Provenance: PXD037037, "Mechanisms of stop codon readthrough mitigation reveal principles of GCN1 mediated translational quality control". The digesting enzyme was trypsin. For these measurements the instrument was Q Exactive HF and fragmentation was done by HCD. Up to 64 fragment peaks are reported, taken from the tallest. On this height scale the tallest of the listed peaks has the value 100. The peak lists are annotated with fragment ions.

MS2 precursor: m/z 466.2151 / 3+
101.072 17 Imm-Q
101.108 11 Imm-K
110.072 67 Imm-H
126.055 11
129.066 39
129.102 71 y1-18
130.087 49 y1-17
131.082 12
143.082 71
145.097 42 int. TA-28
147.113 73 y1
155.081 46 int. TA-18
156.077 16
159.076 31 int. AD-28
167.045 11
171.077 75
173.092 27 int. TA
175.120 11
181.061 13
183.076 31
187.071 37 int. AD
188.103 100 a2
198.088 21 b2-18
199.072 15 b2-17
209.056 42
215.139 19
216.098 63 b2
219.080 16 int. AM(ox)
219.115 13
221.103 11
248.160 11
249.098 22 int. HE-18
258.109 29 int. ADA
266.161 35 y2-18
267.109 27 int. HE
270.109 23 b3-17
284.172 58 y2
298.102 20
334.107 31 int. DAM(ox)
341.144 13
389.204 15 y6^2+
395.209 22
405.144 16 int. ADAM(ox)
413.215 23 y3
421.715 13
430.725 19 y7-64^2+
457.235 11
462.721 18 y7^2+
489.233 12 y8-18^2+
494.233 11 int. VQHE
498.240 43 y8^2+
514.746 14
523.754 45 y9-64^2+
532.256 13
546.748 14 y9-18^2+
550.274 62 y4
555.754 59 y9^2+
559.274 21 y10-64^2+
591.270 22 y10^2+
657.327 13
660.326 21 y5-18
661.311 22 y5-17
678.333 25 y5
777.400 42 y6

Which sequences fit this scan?
1. NTADAM(ox)VQHEHK - near certain, 99%

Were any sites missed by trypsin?
Zero missed sites.

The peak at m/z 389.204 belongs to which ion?
The annotation at m/z 389.204 is y6^2+, which stands for the last 6 residues (VQHEHK), charge 2+.

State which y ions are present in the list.
y1, y2, y3, y4, y5, y6, y7, y8, y9 and y10.

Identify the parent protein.
ATPase family AAA domain-containing protein 3 (atad-3, Q20748, Caenorhabditis elegans), residues 556 to 567.